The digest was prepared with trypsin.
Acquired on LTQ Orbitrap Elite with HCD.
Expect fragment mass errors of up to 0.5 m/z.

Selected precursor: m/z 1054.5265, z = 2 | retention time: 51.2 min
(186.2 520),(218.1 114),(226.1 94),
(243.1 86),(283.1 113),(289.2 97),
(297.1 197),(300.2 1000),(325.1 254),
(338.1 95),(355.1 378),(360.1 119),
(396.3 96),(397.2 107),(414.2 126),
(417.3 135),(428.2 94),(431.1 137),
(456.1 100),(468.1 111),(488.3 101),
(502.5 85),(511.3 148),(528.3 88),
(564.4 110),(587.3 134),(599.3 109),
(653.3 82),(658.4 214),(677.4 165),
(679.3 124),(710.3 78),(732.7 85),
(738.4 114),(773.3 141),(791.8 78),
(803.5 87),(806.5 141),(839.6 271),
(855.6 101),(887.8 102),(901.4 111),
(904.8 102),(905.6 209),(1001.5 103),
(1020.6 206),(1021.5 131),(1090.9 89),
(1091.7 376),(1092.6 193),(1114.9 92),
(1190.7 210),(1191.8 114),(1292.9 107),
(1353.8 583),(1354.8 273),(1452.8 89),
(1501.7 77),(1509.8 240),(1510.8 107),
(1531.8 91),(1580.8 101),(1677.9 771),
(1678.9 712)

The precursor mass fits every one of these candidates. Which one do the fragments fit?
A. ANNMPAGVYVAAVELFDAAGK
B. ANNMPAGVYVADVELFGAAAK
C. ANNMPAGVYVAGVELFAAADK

Answer: B (ANNMPAGVYVADVELFGAAAK). b and y ion matches: 16 for A, 23 for B and 16 for C.

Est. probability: 99%
Annotation: {"b(3)+": 300.2, "y(17)+": 1677.9, "y(17)+ iso1": 1678.9, "y(13)+": 1353.8, "b(2)+": 186.2, "y(11)+": 1091.7, "y(13)+ iso1": 1354.8, "y(17)++": 839.6, "y(15)+": 1509.8, "y(12)+": 1190.7, "y(9)+": 905.6, "y(10)+": 1020.6, "y(11)+ iso1": 1092.6, "y(7)+ or y(13)++": 677.4, "b(5)-NH3+": 511.3, "y(8)+": 806.5, "b(4)+": 431.1, "y(5)+": 417.3, "y(10)+ iso1": 1021.5, "b(4)-NH3+": 414.2, "y(2)+": 218.1, "b(8)-NH3+": 738.4, "y(12)+ iso1": 1191.8, "b(3)-NH3+": 283.1, "b(9)-NH3+": 901.4, "y(6)+": 564.4, "b(6)+": 599.3, "y(15)+ iso1": 1510.8, "y(16)+": 1580.8, "y(3)+": 289.2, "y(14)+": 1452.8, "b(5)+": 528.3}